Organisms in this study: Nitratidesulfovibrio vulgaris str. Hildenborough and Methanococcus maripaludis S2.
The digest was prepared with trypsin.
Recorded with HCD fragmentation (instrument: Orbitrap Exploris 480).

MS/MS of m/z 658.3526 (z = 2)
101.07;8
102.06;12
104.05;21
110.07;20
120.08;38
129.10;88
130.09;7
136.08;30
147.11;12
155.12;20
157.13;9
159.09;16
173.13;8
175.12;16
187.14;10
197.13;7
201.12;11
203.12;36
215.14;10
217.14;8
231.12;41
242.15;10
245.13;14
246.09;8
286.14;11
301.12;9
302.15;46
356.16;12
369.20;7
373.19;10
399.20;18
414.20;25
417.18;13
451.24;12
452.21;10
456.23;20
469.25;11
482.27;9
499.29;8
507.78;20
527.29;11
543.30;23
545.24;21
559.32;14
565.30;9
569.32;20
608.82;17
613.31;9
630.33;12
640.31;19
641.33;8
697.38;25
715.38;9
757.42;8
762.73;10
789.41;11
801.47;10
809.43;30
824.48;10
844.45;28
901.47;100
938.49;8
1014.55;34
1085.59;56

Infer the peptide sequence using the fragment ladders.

Precursor at m/z 658.3526 and 2+, hence neutral mass 1314.691 Da.

In the y series, reading runs from the C-terminus and begins at water plus a proton (19.018):
y1 175.12: +156.10 = R
y3 369.20: +194.08 = perhaps G + H (order unknown)
y4 456.23: +87.03 = S
y5 569.32: +113.09 = L/I
y6 697.38: +128.06 = Q
y7 844.45: +147.07 = F
y8 901.47: +57.02 = G
y9 1014.55: +113.08 = L/I
y10 1085.59: +71.04 = A
From: last y ion; to: whole peptide (MH+); difference: 230.11 = perhaps E + T, or M + V (order unknown)

b series from the N-terminal end, starting value H+ (1.007):
b2 231.12: +230.11 = perhaps M + V (order unknown)
b3 302.15: +71.03 = A

From these steps alone: [gap 230.11]ALGFQLS[gap 194.08]R. Mass does not tell L from I, so L stands for either.

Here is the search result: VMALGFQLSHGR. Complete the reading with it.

The gap of 230.11 is VM, calculated 230.109.
The gap of 194.08 is HG, calculated 194.080.
Calculated mass 1314.687 Da; observed 1314.691 Da.

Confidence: 99%
Ion assignments:
- y1, 175.12
- y3, 369.20
- y4, 456.23
- y5, 569.32
- y6, 697.38
- y7, 844.45
- y8, 901.47
- y8²⁺, 451.24
- y9, 1014.55
- y9²⁺, 507.78
- y10, 1085.59
- y10²⁺, 543.30
- y11²⁺, 608.82
- b2, 231.12
- b3, 302.15
- a2, 203.12
- internal LS-CO, 173.13
- internal LS, 201.12
- internal QL, 242.15
- internal MALG, 373.19
- imm(Q), 101.07
- imm(M), 104.05
- imm(H), 110.07
- imm(F), 120.08